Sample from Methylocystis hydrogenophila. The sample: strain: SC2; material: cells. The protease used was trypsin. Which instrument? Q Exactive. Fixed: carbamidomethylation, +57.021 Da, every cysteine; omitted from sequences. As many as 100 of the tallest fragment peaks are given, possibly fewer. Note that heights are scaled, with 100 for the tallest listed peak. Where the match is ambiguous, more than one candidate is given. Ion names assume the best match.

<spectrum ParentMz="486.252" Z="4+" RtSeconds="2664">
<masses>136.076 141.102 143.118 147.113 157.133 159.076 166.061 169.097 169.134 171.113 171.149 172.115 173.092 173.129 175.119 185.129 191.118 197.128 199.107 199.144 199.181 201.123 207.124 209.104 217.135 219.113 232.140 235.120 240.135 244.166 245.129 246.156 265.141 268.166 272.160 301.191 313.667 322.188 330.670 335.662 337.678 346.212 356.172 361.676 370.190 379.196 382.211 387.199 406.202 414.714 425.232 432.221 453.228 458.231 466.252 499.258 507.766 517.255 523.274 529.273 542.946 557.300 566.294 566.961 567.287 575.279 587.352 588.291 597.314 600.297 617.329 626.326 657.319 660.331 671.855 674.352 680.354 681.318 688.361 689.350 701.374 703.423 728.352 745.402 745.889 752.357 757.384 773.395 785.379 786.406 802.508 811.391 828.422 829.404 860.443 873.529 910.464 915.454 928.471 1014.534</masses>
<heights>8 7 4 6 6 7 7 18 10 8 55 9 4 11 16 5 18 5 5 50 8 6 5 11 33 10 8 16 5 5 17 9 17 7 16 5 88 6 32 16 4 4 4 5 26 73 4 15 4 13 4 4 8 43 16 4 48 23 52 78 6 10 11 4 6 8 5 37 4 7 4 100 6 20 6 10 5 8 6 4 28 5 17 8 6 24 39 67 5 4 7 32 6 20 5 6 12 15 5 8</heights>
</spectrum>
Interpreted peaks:
* 175.12 = y1
* 217.14 = a2
* 232.14 = y2
* 245.13 = b2
* 272.16 = ATV internal
* 322.19 = LAH internal
* 330.67 = y6++
* 356.17 = AHF internal
* 379.20 = y7++
* 406.20 = b8-H2O++
* 414.71 = y8++
* 425.23 = a4
* 453.23 = b4
* 458.23 = y9++
* 466.25 = y4
* 507.77 = y10++
* 523.27 = y5
* 542.95 = y16+++
* 557.30 = y11++
* 600.30 = b5
* 657.32 = b6
* 660.33 = y6
* 671.86 = y14++
* 728.35 = b7
* 757.38 = y7
* 811.39 = b8-H2O
* 828.42 = y8
* 829.40 = b8
* 910.46 = b9-H2O
* 915.45 = y9
* 928.47 = b9
Rank 1: MLAHFGATVVSAPHGPHGR
Match confidence: 99%
Formula: C86H132N28O22S | Share of listed intensity explained: 37% | Bond coverage: 16 of 18 | From protein: 3-phosphoshikimate 1-carboxyvinyltransferase (aroA, A0ABX6EFB3) | Position in protein: 212-230